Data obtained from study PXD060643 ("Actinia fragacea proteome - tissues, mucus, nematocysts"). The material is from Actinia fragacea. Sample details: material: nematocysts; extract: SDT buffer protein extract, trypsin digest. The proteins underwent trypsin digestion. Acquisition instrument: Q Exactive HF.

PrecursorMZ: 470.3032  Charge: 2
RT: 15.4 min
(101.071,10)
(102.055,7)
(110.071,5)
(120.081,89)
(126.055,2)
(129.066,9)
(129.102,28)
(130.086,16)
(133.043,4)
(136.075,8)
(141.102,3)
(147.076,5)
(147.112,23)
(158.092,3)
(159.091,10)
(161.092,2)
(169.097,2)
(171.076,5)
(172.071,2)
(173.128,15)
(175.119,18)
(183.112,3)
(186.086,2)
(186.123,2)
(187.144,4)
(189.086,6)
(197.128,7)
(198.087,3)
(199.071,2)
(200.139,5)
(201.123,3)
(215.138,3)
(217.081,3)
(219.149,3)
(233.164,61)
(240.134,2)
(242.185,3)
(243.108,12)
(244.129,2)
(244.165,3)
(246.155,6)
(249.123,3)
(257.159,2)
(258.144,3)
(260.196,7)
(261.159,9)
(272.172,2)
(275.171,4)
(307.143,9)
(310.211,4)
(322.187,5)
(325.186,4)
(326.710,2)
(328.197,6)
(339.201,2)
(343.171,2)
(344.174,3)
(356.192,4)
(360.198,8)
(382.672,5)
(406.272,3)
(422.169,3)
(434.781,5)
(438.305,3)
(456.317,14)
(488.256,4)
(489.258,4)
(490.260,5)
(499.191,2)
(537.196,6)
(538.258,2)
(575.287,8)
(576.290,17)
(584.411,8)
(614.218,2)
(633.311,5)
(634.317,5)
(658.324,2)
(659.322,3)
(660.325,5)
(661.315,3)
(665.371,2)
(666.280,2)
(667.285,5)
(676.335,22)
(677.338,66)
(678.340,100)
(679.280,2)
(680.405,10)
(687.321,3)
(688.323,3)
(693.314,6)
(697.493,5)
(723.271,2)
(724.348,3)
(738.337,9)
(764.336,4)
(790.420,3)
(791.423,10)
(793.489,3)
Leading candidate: AGNLKPVIK [firm, 99%]
Modifications: none | Molecular formula: C43H78N12O11 | Calculated mass: 938.5913 Da | Precursor error: +0.6 ppm | Bonds covered: 7 of 8 | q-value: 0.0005 | Protein match: Protein disulfide-isomerase (LOC116301764, A0A6P8IJX6) | Precursor neutral mass: 938.592 Da | Residues whose order the peaks leave open: P6-V7
Interpreted peaks: a2 = 101.071 | b2 = 129.066 | y1-18 = 129.102 | y1-17 = 130.086 | y1 = 147.112 | y2-18 = 242.185 | b3 = 243.108 | y2 = 260.196 | a4 = 328.197 | b4 = 356.192 | y7^2 = 406.272 | y8^2 = 434.781 | y4-18 = 438.305 | y4 = 456.317 | y5 = 584.411 | b7 = 680.405 | y6 = 697.493 | b8 = 793.489